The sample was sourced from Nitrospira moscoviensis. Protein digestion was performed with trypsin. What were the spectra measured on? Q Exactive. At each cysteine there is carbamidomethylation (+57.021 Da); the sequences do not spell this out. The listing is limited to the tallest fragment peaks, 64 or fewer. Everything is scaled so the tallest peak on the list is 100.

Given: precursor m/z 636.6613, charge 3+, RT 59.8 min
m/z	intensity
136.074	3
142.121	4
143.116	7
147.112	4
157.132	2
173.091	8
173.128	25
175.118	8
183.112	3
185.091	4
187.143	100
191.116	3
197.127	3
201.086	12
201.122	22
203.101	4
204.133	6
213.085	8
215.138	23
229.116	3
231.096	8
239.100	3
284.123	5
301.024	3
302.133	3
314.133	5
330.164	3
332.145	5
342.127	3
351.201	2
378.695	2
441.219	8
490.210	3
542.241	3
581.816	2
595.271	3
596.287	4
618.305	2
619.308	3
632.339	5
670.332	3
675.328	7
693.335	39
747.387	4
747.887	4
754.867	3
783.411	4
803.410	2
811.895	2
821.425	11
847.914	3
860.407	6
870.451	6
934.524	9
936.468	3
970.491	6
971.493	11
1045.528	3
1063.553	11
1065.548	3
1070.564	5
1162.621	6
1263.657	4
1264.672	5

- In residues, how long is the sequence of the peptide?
  Number of residues: 18.

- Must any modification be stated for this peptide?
  Modifications to report: none.

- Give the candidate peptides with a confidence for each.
  - TLAETETVEIKPGMGFGK (prob. 0.99)

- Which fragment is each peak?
  * 147.112 = y1
* 173.091 = internal AE-CO
* 173.128 = internal TV-CO
* 183.112 = internal TV-H2O
* 187.143 = a2
* 197.127 = b2-H2O
* 201.086 = internal AE
* 201.122 = internal TV
* 203.101 = internal ET-CO
* 204.133 = y2
* 213.085 = internal ET-H2O
* 215.138 = b2
* 229.116 = internal VE
* 231.096 = internal ET
* 284.123 = internal AET-H2O
* 302.133 = internal AET
* 314.133 = internal TET-H2O
* 330.164 = internal ETV
* 332.145 = internal TET
* 351.201 = y3
* 490.210 = internal PGMGF
* 581.816 = y11 2+
* 596.287 = y6
* 632.339 = y12 2+
* 693.335 = y7
* 747.387 = y14 2+
* 747.887 = y14 2+ iso1
* 811.895 = y15 2+
* 821.425 = y8
* 934.524 = y9
* 1063.553 = y10
* 1162.621 = y11
* 1263.657 = y12

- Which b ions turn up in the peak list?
  b2.